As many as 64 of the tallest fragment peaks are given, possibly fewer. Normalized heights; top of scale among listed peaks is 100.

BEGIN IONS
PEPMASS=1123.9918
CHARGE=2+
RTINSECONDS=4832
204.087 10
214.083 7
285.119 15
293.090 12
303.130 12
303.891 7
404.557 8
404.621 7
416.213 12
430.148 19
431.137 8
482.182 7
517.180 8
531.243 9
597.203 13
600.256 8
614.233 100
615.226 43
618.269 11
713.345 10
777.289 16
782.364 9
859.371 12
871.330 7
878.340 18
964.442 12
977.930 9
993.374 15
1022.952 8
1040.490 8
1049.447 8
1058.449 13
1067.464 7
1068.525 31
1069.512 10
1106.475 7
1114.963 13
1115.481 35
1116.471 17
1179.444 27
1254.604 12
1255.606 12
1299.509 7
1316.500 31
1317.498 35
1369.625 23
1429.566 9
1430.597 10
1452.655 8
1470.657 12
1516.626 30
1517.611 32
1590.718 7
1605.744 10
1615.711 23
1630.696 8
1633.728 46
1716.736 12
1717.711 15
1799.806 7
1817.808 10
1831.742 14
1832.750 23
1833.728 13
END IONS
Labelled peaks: [(214.083, "b3-H2O"), (285.119, "b4-H2O"), (293.090, "y2"), (303.130, "b4"), (416.213, "b5"), (430.148, "y3"), (482.182, "internal PSHC(cam)"), (517.180, "y4"), (531.243, "b6"), (597.203, "y5-NH3"), (600.256, "b7-H2O"), (614.233, "y5"), (618.269, "b7"), (713.345, "b8-H2O"), (777.289, "y6"), (878.340, "y7"), (977.930, "b18²⁺"), (993.374, "y8"), (1068.525, "b11"), (1114.963, "prec-H2O²⁺"), (1115.481, "prec-NH3²⁺"), (1179.444, "y9"), (1254.604, "b12"), (1255.606, "b12+i"), (1316.500, "y10"), (1317.498, "y10+i"), (1369.625, "b13"), (1429.566, "y11"), (1452.655, "b14-H2O"), (1470.657, "b14"), (1516.626, "y12"), (1605.744, "a15"), (1615.711, "b15-H2O"), (1633.728, "b15"), (1716.736, "y14"), (1799.806, "b17-H2O"), (1817.808, "b17"), (1831.742, "y15"), (1832.750, "y15+i")]
Peptide candidates:
  SGSAIDSISLHWDTYPSHC(cam)N, high
Modifications: carbamidomethylation on C19
Formula: C96H139N27O34S
Share of listed intensity explained: 71%
Backbone bonds with an ion: 15 of 19
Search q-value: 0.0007
Protein: Zymogen granule membrane protein 16 (Zg16, Q8K0C5)
Residues whose order the peaks leave open: S1-A4, C19-N20

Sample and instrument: Proteins were digested with trypsin. Tandem mass spectra were obtained on Q Exactive HF by means of HCD fragmentation.